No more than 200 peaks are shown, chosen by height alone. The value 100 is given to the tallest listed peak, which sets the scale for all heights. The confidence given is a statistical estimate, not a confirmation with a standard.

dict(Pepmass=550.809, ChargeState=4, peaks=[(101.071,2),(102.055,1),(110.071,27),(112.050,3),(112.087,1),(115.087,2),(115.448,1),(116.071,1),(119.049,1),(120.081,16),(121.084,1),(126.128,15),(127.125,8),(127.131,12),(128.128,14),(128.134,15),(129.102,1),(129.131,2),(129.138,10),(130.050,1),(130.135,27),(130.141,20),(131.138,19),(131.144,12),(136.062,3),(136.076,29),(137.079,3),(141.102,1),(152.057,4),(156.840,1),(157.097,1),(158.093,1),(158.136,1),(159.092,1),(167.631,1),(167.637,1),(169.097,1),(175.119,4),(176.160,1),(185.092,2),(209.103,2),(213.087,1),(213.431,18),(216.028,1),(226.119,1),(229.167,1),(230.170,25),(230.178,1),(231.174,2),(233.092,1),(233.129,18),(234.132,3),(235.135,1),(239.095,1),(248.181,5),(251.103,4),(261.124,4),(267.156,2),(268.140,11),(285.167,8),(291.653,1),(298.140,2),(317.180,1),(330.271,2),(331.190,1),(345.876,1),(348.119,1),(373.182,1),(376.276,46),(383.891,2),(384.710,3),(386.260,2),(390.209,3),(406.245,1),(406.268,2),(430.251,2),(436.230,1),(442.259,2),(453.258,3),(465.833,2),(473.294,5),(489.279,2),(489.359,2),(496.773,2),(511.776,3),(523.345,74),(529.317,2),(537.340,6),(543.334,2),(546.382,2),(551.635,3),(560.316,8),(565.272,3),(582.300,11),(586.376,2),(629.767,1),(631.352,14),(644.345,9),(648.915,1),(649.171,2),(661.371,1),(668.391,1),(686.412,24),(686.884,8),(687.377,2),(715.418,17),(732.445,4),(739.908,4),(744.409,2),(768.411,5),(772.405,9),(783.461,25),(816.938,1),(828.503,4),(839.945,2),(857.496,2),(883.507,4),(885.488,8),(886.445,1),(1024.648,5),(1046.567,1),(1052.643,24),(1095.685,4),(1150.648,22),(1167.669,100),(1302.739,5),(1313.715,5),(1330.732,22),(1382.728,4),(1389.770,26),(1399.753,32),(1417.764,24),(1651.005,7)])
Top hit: QRPAEIK(tmt)DYSPYFK(tmt) (confidence 99%)
Mods: a TMT 6/10/11-plex tag on K7 and a TMT 6/10/11-plex tag on K14 | Elemental formula: C97[13C]8H160N22[15N]2O27 | Calculated mass: 2199.2094 Da | Intensity explained: 76% | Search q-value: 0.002 | Source protein: Keratin, type I cytoskeletal 14 (KRT14, P02533) | Organism: Homo sapiens | Precursor neutral mass: 2199.207 Da
Fragment ions: 376.276 y1; 523.345 y2; 686.412 y3; 783.461 y4; 285.167 b2; 453.258 b4; 582.300 b5; 291.653 b5^2+; 1052.643 b7; 1167.669 b8; 1330.732 b9; 1417.764 b10; 267.156 b2-H2O; 268.140 b2-NH3; 436.230 b4-NH3; 565.272 b5-NH3; 1150.648 b8-NH3; 1313.715 b9-NH3; 1399.753 b10-H2O; 101.071 a1; 1024.648 a7; 1302.739 a9; 1389.770 a10; 141.102 int(PA-CO); 157.097 int(SP-CO); 169.097 int(PA); 185.092 int(SP); 233.092 int(YS-H2O); 233.129 int(PY-CO); 251.103 int(YS); 261.124 int(PY); 298.140 int(PAE); 473.294 int(K(tmt)D); 586.376 int(IK(tmt)D); 715.418 int(EIK(tmt)D); 883.507 int(PAEIK(tmt)D); 102.055 E immonium; 112.087 R-NH3 immonium; 120.081 F immonium; 136.076 Y immonium; 230.170 whole tag; 126.128 reporter ion; 127.125 reporter ion; 127.131 reporter ion; 128.128 reporter ion; 128.134 reporter ion; 129.131 reporter ion; 129.138 reporter ion; 130.135 reporter ion; 130.141 reporter ion; 131.138 reporter ion; 131.144 reporter ion; 121.084 F immonium M+1; 137.079 Y immonium M+1; 231.174 whole tag M+1; 234.132 int(PY-CO) M+1; 235.135 int(PY-CO) M+2

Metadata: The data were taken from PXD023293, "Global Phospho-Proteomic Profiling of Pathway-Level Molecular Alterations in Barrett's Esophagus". Taxonomy: Homo sapiens. Recorded for this sample: material: esophageal biopsy; multiplexed: Barrett's esophagus, paired adjacent normal and non-Barrett's control biopsies. Proteins were subjected to digestion with trypsin. The instrument used was Q Exactive HF-X. Charge deconvolution was applied to those fragments whose charge was readable.